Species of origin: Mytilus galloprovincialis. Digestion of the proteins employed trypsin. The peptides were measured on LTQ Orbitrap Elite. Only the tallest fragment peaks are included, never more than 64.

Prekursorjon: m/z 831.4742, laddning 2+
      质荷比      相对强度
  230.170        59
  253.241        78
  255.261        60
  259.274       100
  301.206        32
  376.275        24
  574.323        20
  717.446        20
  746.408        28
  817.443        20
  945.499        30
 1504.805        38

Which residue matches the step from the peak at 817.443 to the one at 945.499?
The gap equals 128.056 and corresponds to glutamine (Q), which has a residue mass of 128.059.

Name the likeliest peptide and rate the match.
1) (tmt)-ALC(cam)TAAQNQVK(tmt) [99%]

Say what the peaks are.
376.275: y1, 717.446: y4, 301.206: b1, 574.323: b3, 746.408: b5, 817.443: b6, 945.499: b7, 230.170: whole tag